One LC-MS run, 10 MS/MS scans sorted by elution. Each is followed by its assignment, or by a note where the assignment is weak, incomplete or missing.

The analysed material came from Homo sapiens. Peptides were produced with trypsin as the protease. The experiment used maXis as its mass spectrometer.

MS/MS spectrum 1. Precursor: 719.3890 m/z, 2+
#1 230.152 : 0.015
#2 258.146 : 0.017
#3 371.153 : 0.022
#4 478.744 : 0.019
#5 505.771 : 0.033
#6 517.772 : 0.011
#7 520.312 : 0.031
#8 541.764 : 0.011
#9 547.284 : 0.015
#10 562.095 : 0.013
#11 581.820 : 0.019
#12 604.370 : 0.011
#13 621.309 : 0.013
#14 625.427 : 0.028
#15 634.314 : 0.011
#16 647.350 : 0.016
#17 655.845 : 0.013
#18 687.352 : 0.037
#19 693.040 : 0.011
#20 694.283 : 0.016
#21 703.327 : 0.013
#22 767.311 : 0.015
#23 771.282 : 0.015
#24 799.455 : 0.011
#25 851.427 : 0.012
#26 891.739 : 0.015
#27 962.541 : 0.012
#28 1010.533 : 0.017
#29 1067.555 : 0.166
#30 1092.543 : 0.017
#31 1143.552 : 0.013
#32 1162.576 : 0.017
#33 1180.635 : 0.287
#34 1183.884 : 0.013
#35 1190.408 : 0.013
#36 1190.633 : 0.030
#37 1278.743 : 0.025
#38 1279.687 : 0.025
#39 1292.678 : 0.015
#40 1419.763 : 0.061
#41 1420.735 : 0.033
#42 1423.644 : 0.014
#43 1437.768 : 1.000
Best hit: (+57.02)-TVIGPDGHKEVTK, likely, 70%
Peak identities:
- 604.37: y5
- 1010.53: y9
- 505.77: y9++
- 1067.56: y10
- 1180.64: y11
- 258.15: b2
- 1190.63: b11
- 581.82: y11-H2O++
- 230.15: a2

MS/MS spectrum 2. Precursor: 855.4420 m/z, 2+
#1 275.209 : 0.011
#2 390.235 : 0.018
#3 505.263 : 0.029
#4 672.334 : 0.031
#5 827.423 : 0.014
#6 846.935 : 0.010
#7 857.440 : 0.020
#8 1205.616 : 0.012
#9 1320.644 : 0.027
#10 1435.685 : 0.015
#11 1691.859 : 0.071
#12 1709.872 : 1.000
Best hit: LRTEGDGVYTLN(+0.98)DKK, very likely, 90%
Monoisotopic mass: 1708.8632 Da
Intensity explained: 92%
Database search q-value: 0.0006
Peak identities:
- 275.21: y2
- 390.24: y3
- 505.26: y4
- 672.33: b6
- 1205.62: b11
- 1320.64: b12
- 1435.69: b13
- 846.94: prec-NH3++
- 1709.87: prec

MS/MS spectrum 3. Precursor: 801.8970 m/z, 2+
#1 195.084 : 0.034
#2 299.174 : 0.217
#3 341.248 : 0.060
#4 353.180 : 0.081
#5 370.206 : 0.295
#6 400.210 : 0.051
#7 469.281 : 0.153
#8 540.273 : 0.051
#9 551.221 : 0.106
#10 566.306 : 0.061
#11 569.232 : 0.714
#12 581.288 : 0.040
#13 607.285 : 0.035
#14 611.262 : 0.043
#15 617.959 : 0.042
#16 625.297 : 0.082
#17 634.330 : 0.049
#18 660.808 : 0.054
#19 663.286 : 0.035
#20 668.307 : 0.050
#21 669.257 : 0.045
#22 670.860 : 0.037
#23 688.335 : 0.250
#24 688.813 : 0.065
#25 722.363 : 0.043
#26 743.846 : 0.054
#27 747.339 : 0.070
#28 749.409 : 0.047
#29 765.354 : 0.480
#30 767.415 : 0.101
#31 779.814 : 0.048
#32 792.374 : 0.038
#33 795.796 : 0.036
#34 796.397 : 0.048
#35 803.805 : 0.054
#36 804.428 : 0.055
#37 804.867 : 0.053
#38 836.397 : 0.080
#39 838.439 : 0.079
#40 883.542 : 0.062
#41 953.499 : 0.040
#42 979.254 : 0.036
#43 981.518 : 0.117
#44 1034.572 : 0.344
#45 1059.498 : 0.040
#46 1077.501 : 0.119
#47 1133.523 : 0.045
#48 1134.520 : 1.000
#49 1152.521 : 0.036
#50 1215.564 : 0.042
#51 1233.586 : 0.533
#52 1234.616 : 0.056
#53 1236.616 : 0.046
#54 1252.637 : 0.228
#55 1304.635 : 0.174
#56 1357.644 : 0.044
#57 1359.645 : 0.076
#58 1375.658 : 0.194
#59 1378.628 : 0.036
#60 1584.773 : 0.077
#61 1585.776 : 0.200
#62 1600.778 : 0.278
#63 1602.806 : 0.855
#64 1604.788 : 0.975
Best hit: VQAAVGT(-18.01)SAAPVPSDNH, toss-up, 45% or VQAAVGTS(-18.01)AAPVPSDNH, toss-up, 40%
Positional isomers that this scan does not fully resolve.
Protein's organism: Homo sapiens
Peak identities under the best match:
- 569.23: y5
- 668.31: y6
- 765.35: y7
- 836.40: y8
- 1077.50: y11
- 1134.52: y12
- 1233.59: y13
- 1304.64: y14
- 1375.66: y15
- 688.34: y15++
- 299.17: b3
- 370.21: b4
- 469.28: b5
- 767.42: b9
- 838.44: b10
- 1034.57: b12
- 551.22: y5-H2O
- 747.34: y7-H2O
- 1059.50: y11-H2O
- 1215.56: y13-H2O
- 1357.64: y15-H2O
- 743.85: y16-NH3++
- 353.18: b4-NH3
- 749.41: b9-H2O

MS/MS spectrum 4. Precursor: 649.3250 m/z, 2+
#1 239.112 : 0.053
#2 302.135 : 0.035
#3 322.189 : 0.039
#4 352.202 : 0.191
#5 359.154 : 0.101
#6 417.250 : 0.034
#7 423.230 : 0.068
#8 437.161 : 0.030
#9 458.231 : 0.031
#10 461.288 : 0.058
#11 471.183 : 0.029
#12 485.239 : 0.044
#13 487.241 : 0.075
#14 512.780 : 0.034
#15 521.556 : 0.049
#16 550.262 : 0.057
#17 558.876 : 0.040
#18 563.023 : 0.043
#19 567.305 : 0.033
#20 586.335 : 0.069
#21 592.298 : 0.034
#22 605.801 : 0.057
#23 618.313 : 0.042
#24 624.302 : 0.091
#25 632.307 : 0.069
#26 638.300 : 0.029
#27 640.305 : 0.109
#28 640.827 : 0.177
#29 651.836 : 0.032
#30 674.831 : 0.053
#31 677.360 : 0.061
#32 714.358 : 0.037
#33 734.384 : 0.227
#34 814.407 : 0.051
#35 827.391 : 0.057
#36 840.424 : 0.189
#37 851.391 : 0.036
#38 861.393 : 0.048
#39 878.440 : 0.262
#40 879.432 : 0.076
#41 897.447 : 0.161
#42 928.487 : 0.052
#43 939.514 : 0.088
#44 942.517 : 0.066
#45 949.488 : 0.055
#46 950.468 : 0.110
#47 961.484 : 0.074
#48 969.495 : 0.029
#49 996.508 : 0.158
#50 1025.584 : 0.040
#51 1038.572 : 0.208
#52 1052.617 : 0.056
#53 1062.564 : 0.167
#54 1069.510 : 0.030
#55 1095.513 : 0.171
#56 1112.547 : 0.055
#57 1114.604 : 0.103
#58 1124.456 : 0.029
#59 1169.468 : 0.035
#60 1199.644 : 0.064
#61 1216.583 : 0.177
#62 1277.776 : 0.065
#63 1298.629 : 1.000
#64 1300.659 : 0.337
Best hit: SDVVYTD(+57.02)WKK, long shot, 35%
Peak identities:
- 461.29: y3
- 734.38: y5
- 897.45: y6
- 996.51: y7
- 302.14: b3
- 879.43: y6-H2O

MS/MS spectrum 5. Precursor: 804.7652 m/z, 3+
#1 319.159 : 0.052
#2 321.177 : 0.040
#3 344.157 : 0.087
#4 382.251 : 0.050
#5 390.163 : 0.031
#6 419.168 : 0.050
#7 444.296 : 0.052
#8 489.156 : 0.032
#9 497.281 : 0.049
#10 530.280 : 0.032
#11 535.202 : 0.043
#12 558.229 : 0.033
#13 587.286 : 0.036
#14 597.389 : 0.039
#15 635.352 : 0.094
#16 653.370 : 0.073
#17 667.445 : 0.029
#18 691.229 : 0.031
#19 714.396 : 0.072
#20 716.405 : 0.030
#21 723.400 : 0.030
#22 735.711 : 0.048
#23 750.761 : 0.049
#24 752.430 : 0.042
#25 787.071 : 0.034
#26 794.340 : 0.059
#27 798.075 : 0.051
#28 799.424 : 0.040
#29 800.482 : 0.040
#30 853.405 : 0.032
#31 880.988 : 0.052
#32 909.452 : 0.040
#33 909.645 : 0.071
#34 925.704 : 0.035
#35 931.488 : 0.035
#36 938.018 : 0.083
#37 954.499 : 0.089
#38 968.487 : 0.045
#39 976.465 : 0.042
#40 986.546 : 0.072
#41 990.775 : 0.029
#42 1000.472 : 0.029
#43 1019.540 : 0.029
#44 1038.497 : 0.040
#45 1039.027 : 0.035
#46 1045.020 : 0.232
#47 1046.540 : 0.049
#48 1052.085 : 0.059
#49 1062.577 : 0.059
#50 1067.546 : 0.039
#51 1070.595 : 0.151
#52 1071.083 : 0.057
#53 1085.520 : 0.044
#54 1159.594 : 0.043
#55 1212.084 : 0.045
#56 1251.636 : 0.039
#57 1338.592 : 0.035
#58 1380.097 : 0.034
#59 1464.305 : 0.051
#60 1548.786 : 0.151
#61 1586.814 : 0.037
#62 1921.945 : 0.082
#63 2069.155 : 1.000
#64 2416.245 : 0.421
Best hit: SGQAPVLVIYE(+14.02)DSKRPSGIPER, long shot, 10% or SGQAPVLVIYED(+14.02)SKRPSGIPER, long shot, 10% or SGQAPVLVIYEDSKRPSGIPE(+14.02)R, long shot, 10% or SGQAPVLVIYEDSK(+14.02)RPSGIPER, long shot, 5%
Positional isomers that this scan does not fully resolve.
Peak identities under the best match:
- 986.55: y17++
- 2069.16: y18
- 1070.60: y19++
- 344.16: b4
- 653.37: b7
- 752.43: b8
- 497.28: y4-NH3
- 635.35: b7-H2O

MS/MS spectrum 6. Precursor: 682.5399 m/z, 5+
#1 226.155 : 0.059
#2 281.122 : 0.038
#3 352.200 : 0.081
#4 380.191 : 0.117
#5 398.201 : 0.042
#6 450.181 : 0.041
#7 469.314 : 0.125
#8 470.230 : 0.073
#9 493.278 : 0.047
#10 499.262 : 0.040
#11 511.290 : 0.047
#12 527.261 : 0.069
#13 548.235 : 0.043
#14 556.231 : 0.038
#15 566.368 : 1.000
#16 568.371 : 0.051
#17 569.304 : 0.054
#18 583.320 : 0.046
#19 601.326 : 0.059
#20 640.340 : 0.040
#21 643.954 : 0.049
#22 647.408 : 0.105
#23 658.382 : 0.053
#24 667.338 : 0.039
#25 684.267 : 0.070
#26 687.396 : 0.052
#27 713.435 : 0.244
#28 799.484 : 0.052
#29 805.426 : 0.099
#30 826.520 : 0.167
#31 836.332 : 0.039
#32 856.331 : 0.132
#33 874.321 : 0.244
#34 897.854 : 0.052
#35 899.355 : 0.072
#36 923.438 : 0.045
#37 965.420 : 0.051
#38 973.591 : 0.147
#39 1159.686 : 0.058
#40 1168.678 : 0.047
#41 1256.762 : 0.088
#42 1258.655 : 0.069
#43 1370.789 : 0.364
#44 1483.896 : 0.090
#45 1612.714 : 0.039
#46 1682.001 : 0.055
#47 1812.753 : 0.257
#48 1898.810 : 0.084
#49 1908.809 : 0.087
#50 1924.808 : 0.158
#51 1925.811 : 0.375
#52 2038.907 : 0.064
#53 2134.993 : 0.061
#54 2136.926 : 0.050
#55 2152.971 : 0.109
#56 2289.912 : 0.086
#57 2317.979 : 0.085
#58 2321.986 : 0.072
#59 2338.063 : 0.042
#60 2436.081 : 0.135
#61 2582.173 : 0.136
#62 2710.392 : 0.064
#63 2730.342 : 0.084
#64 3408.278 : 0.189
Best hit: VESKYGPPC(+57.02)PSC(+57.02)PAPEFLGGPSVFLFPPKPK + a sodium ion in place of a proton (+21.982 Da) (site open), toss-up, 40%
Peak identities:
- 469.31: y4
- 566.37: y5
- 713.44: y6
- 826.52: y7
- 973.59: y8
- 1159.69: y10
- 1370.79: y13
- 1925.81: b17
- 2038.91: b18
- 2152.97: b20
- 2436.08: b23
- 226.16: y2-H2O
- 684.27: b12-NH3++
- 1908.81: b17-NH3

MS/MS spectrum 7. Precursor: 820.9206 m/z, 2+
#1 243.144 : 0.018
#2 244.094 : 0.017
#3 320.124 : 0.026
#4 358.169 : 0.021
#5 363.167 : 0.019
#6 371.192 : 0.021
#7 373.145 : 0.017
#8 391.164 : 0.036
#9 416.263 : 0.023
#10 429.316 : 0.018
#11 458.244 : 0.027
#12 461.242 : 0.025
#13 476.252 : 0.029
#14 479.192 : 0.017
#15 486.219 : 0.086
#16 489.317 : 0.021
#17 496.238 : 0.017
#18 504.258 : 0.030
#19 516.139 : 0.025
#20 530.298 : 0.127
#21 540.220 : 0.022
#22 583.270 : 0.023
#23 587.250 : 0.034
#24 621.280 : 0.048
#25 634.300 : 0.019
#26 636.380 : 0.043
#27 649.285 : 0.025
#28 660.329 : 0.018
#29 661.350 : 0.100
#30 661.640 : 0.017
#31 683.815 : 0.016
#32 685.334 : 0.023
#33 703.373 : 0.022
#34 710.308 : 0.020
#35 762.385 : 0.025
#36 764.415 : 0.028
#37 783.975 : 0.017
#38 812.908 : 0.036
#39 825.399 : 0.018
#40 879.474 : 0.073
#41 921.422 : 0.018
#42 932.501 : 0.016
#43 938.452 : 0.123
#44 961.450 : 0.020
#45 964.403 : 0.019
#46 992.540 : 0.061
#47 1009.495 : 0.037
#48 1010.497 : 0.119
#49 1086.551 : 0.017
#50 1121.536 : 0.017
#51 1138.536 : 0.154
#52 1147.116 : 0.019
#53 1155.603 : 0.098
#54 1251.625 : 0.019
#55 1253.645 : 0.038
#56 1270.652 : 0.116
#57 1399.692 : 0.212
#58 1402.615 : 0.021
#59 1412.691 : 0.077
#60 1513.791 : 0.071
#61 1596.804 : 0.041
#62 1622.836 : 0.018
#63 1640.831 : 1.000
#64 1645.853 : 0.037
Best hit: (+57.02)-AIEDYINEFSVRK, likely, 70%
Peak identities:
- 489.32: y4
- 636.38: y5
- 879.47: y7
- 992.54: y8
- 1155.60: y9
- 1270.65: y10
- 1399.69: y11
- 371.19: b3
- 486.22: b4
- 649.29: b5
- 1640.83: prec
- 391.16: NEF internal

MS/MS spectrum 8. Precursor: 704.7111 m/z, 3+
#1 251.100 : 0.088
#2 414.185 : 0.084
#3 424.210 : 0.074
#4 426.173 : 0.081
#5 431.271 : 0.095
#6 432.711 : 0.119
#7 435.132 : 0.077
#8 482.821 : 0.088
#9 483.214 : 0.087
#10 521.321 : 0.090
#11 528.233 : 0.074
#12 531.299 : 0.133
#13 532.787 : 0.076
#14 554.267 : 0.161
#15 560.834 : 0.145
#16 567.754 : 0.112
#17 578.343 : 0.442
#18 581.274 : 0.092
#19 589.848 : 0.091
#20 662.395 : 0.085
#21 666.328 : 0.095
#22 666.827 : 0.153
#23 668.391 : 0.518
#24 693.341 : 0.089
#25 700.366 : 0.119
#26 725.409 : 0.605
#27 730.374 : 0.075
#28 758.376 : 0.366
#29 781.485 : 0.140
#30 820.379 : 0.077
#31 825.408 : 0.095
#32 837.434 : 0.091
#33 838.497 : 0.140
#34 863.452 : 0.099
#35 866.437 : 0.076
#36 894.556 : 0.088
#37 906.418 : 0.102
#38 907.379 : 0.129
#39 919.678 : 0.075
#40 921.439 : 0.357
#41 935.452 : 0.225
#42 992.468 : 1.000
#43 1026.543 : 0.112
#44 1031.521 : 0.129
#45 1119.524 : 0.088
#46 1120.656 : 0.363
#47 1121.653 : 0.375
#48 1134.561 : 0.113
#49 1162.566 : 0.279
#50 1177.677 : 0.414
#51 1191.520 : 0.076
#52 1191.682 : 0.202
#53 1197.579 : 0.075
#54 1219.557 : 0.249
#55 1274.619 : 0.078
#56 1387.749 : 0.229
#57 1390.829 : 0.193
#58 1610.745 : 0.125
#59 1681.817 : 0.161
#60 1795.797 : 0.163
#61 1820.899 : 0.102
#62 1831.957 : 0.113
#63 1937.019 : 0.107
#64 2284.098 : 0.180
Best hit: RH(+57.02)PYFYAPELLFFAKR, long shot, 20% or (+57.02)-RHPYFYAPELLFFAKR, long shot, 15%
Positional isomers that this scan does not fully resolve.
Peak identities under the best match:
- 521.32: y4
- 668.39: y5
- 781.49: y6
- 894.56: y7
- 1120.66: y9
- 560.83: y9++
- 1191.68: y10
- 758.38: b5
- 921.44: b6
- 992.47: b7
- 666.33: b10++
- 666.83: b10++ isotope
- 1121.65: y9 isotope

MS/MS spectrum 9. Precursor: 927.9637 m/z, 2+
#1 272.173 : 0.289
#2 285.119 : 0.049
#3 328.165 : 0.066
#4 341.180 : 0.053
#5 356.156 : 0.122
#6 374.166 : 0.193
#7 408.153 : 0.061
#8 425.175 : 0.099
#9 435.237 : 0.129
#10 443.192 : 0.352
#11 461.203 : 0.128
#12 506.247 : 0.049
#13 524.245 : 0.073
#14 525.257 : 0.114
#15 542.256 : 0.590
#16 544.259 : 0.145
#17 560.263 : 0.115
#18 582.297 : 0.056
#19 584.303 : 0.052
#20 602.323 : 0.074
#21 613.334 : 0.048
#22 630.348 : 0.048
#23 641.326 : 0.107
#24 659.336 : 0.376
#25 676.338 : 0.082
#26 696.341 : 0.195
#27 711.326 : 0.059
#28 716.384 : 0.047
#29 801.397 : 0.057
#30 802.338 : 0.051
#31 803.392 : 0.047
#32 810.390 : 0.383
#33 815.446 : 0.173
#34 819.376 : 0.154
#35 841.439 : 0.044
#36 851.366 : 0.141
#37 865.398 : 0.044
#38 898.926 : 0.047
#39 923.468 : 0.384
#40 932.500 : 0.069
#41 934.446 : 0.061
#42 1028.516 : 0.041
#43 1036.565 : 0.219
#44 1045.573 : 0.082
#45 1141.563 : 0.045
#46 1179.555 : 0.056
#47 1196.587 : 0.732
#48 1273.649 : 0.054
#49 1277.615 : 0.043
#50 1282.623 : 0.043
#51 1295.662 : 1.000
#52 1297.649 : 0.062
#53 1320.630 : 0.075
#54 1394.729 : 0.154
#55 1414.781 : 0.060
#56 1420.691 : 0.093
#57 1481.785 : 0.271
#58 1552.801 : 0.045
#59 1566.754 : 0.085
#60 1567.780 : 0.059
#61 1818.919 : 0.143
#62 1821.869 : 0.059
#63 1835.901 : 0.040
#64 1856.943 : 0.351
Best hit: (+57.02)-SGTASVVC(+57.02)LLNNFYPR, likely, 70%
Peak identities:
- 272.17: y2
- 435.24: y3
- 582.30: y4
- 696.34: y5
- 810.39: y6
- 923.47: y7
- 1036.57: y8
- 1196.59: y9
- 1295.66: y10
- 1394.73: y11
- 1481.79: y12
- 1552.80: y13
- 374.17: b4
- 461.20: b5
- 560.26: b6
- 659.34: b7
- 819.38: b8
- 1420.69: b13
- 1179.56: y9-NH3
- 285.12: b3-H2O
- 356.16: b4-H2O
- 443.19: b5-H2O
- 542.26: b6-H2O
- 641.33: b7-H2O
- 1141.56: b11-H2O
- 1566.75: b14-NH3

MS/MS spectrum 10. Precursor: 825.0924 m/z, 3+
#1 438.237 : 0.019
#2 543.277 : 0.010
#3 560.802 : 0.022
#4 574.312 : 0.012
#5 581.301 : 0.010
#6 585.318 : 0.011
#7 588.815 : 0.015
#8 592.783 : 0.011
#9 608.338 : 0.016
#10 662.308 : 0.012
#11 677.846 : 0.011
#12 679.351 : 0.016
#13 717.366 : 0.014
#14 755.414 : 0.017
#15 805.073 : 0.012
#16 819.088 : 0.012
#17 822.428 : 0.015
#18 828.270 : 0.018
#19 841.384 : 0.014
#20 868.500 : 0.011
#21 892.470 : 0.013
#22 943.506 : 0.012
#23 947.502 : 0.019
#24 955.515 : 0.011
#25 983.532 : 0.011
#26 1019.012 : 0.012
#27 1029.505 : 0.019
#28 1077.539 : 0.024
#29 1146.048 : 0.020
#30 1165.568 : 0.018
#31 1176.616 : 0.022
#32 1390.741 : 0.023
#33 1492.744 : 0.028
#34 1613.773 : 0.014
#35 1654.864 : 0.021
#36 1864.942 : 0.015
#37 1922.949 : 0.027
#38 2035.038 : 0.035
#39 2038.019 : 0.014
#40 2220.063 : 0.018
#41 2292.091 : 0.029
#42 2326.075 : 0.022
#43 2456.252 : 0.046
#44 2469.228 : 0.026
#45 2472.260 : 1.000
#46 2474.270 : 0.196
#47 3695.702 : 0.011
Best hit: YRTDTGFLQTLGHNLFGIYQK isolated at M+1, toss-up, 50% or YRTDTGFLQ(+0.98)TLGHNLFGIYQK, toss-up, 40%
A deamidated peptide is hard to tell from a heavier isotope of the unmodified one.
Protein's organism: Homo sapiens
Peak identities under the best match:
- 438.24: y3
- 608.34: y5
- 755.41: y6
- 868.50: y7
- 1176.62: y10
- 588.82: y10++
- 1390.74: y12
- 841.38: b7
- 1864.94: b16
- 2035.04: b18
- 1165.57: b10-H2O
- 819.09: prec-NH3+++
- 2472.26: prec